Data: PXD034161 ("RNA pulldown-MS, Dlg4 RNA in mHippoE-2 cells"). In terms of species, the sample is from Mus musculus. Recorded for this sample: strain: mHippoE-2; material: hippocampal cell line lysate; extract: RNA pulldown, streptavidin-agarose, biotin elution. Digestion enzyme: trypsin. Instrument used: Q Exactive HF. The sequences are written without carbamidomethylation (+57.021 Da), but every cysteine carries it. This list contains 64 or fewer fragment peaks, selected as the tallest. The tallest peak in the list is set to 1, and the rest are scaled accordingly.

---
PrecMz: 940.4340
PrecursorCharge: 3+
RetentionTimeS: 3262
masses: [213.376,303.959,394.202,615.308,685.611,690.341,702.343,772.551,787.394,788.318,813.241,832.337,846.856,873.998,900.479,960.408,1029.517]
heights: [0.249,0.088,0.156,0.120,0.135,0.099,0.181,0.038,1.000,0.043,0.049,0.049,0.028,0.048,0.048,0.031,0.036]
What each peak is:
mz,ion
690.341,y7
787.394,y8
394.202,y8(2+)
900.479,y9
1029.517,y10
615.308,b7
702.343,b8
960.408,b19(2+)
Ranking:
1. KEGSAAASPADM(ox)ELDSDVEIPPGSQSSK	60%